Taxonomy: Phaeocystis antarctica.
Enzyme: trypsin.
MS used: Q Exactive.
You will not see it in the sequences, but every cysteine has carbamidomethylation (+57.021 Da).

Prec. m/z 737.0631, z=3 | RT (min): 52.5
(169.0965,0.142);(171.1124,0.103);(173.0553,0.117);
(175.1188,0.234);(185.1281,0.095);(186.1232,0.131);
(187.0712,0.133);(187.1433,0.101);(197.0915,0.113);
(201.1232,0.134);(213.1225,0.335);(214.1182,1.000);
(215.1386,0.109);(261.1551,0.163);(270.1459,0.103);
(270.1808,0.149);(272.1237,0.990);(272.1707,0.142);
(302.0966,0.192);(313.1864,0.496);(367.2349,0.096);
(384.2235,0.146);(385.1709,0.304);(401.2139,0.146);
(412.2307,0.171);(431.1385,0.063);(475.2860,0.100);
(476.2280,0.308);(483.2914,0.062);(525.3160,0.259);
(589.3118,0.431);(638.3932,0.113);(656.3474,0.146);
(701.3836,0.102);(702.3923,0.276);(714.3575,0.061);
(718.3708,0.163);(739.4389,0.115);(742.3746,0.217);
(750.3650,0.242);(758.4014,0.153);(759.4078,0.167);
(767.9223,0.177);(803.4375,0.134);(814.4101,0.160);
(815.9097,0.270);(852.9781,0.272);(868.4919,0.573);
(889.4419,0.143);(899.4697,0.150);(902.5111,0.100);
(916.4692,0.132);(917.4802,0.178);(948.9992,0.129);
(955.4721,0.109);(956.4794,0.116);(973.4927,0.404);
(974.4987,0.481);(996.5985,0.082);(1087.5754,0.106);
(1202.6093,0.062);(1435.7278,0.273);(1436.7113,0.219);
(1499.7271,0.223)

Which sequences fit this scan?
VNVVAVKPAGGGGGGGETILGM[+15.9949]PR 99%

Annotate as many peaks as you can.
b2	214.12
y8-CH4SO	868.49
b3	313.19
y5	589.31
y4	476.23
y6	702.39
y17-CH4SO	1435.73
y5-CH4SO	525.32
y17++	750.37
y1	175.12
y17	1499.73
y4-CH4SO	412.23
y17-CH4SO++	718.37
y18++	814.41
y20++	899.47
int. VVA	270.18
int. NVVA	384.22
y2	272.17
y7	803.44
a2	186.12
y21++	949.00
b2-NH3	197.09
y6-CH4SO	638.39
b5	483.29

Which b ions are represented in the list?
b2, b3 and b5.

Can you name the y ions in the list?
y1, y2, y4, y5, y6, y7, y17, y18, y20 and y21.

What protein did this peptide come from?
Uncharacterized protein (PANT1444_LOCUS4000, A0A7S0HA35), residues 114 to 137.

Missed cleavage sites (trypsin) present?
Zero missed sites.